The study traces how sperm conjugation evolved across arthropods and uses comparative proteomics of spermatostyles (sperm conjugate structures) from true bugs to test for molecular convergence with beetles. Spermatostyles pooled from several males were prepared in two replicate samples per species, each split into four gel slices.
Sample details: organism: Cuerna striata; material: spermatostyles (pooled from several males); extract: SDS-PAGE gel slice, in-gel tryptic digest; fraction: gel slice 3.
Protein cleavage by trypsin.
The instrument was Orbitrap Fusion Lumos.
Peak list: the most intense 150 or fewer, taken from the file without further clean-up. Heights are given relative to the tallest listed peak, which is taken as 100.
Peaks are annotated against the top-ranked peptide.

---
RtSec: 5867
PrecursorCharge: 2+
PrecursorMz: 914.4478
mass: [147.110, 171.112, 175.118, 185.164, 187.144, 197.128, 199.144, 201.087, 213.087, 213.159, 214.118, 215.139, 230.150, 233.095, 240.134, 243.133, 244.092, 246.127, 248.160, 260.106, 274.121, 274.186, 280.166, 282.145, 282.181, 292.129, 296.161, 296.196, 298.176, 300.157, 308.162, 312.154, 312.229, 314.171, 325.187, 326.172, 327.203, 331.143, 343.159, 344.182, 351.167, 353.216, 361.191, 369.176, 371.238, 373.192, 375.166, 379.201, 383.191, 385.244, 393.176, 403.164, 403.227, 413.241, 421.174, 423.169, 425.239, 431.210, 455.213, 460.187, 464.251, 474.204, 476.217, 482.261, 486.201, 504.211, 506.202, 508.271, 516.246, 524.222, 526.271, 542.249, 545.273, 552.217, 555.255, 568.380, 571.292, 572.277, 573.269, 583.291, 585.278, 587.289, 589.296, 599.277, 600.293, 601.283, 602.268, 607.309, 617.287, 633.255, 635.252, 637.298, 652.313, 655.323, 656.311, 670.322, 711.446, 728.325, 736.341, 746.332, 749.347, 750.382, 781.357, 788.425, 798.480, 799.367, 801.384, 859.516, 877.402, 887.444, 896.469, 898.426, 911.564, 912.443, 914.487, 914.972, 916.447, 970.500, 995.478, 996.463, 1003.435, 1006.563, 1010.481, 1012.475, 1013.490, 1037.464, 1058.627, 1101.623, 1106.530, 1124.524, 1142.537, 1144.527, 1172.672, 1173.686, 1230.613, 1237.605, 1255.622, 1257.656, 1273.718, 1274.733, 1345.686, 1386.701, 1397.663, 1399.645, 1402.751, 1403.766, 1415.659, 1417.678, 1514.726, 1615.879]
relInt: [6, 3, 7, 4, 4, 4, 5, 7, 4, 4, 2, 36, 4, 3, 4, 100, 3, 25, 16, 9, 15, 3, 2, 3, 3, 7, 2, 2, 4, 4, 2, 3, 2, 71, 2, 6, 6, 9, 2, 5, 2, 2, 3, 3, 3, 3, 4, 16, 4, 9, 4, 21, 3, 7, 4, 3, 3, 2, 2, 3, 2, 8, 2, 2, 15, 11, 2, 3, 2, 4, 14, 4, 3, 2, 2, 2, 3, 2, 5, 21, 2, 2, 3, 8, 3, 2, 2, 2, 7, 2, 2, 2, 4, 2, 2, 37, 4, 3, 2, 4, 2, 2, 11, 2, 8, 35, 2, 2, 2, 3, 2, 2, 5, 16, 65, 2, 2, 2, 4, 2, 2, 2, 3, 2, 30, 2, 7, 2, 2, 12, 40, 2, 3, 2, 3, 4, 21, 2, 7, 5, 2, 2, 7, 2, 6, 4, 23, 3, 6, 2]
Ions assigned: 147.110: y1, 248.160: y2, 379.201: y3, 526.271: y4, 583.291: y5, 670.322: y6, 799.367: y7, 912.443: y8, 1013.490: y9, 1142.537: y10, 1255.622: y11, 1415.659: y12, 1514.726: y13, 243.133: b2, 314.171: b3, 413.241: b4, 573.269: b5, 916.447: b8, 230.150: y2-H2O, 361.191: y3-H2O, 652.313: y6-H2O, 781.357: y7-H2O, 995.478: y9-H2O, 996.463: y9-NH3, 1124.524: y10-H2O, 1237.605: y11-H2O, 749.347: y13-NH3++, 296.161: b3-H2O, 555.255: b5-H2O, 898.426: b8-H2O, 215.139: a2, 385.244: a4, 545.273: a5, 171.112: internal AV, 201.087: internal EA, 233.095: internal MT, 246.127: internal C[+57.0215]I-CO, 260.106: internal VC[+57.0215], 274.121: internal C[+57.0215]I, 282.145: internal EAV-H2O, 292.129: internal SGF, 300.157: internal EAV, 326.172: internal IET-H2O, 331.143: internal AVC[+57.0215], 344.182: internal IET, 373.192: internal VC[+57.0215]I, 403.164: internal C[+57.0215]IE, 421.174: internal ESGF, 423.169: internal SGFM, 431.210: internal TIES, 460.187: internal EAVC[+57.0215], 504.211: internal C[+57.0215]IET
Proposed sequence: LEAVC[+57.0215]IETIESGFMTK (confidence 99%)
Modified residues: carbamidomethylation on C5
Precursor mass error: +0.9 ppm
Matched intensity: 65%
Bond coverage: 14 of 15
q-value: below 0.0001
Protein: Isocitrate dehydrogenase [NADP] (g.34857, A0A1B6GLY1)
Residues: 357-372
Observed mass: 1826.881 Da
Stretches of unproven order: L1-E2